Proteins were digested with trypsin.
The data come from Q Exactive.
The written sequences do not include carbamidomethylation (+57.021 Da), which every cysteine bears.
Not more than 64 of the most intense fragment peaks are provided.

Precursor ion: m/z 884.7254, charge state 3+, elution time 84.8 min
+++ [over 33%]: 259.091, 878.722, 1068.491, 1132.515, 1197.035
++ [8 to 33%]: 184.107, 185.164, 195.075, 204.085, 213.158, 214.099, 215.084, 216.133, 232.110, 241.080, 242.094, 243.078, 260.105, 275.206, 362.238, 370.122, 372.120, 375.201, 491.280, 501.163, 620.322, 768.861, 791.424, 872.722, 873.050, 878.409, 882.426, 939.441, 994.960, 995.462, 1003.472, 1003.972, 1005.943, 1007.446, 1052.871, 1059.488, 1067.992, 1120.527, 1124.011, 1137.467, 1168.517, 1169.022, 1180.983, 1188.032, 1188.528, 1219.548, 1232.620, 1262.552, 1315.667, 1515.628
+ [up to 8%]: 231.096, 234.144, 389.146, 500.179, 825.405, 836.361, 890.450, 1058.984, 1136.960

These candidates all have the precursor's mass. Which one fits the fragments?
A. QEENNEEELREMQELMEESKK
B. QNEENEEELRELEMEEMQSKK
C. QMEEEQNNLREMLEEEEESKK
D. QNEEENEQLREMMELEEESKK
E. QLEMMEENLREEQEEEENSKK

Answer C: QMEEEQNNLREMLEEEEESKK. For the b and y ions, the match counts are 6 for A, 4 for B, 18 for C, 6 for D and 4 for E.

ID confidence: 90%
Explained peaks: 216.133 -> internal-SK, 231.096 -> internal-EE-CO, 232.110 -> a(2), 241.080 -> internal-EE-H2O, 242.094 -> b(2)-H2O, 243.078 -> b(2)-NH3, 259.091 -> internal-EE, 260.105 -> b(2), 275.206 -> y(2), 362.238 -> y(3), 372.120 -> b(3)-NH3, 389.146 -> b(3), 491.280 -> y(4), 500.179 -> b(4)-H2O, 501.163 -> b(4)-NH3, 620.322 -> y(5), 768.861 -> y(12)(2+), 825.405 -> y(13)(2+), 878.409 -> y(7), 878.722 -> precursor-H2O(3+), 882.426 -> y(14)(2+), 939.441 -> y(15)(2+), 994.960 -> y(16)-NH3(2+), 995.462 -> y(16)-NH3(2+) M+1, 1003.472 -> y(16)(2+), 1003.972 -> y(16)(2+) M+1, 1007.446 -> y(8), 1058.984 -> y(17)-H2O(2+), 1059.488 -> y(17)-NH3(2+), 1067.992 -> y(17)(2+), 1068.491 -> y(17)(2+) M+1, 1120.527 -> y(9), 1124.011 -> y(18)-NH3(2+), 1132.515 -> y(18)(2+), 1136.960 -> b(18)-H2O(2+), 1137.467 -> b(18)-NH3(2+), 1180.983 -> b(19)-NH3(2+), 1188.032 -> y(19)-H2O(2+), 1188.528 -> y(19)-NH3(2+), 1197.035 -> y(19)(2+), 1262.552 -> y(20)(2+), 1515.628 -> b(12)-NH3